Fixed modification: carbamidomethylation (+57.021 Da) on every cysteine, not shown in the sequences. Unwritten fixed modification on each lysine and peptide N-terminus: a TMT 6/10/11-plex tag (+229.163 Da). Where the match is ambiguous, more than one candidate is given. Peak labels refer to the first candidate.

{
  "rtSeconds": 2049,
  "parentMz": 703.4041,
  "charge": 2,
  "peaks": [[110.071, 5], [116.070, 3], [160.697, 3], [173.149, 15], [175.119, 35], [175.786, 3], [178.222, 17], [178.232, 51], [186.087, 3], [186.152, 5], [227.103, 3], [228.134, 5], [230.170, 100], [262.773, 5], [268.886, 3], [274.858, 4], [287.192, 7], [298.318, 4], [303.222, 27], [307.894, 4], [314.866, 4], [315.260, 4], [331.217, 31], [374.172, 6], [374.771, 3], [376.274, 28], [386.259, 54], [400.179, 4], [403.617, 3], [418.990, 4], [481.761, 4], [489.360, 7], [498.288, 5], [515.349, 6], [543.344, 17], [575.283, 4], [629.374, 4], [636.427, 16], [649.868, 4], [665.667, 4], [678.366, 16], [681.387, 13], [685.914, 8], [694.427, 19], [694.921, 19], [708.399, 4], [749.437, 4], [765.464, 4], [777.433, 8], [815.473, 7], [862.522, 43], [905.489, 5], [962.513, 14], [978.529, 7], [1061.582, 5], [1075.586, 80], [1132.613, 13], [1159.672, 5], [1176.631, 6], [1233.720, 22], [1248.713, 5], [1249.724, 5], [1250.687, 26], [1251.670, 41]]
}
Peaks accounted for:
m/z 230.170: tag ion
m/z 1075.586: y10
m/z 175.119: y1
m/z 331.217: b1
m/z 303.222: a1
m/z 678.366: b4
m/z 962.513: b7
m/z 1132.613: b9
m/z 777.433: b5
m/z 815.473: y8
m/z 978.529: y9
m/z 1061.582: b8
m/z 905.489: b6
m/z 228.134: internal GVA
m/z 575.283: internal PYSVQ
m/z 629.374: y6
m/z 749.437: a5
Peptide candidates:
1) TPYSVQGVAVR [0.99]
Molecular formula: C60[13C]4H105N16[15N]O18; Share of listed intensity explained: 41%; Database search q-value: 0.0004; Observed mass: 1404.794 Da; Residues whose order the peaks leave open: none

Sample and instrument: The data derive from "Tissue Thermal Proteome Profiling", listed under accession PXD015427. Organism(s): Rattus norvegicus. Proteolytic enzyme: trypsin. Instrument and fragmentation method: Q Exactive, HCD.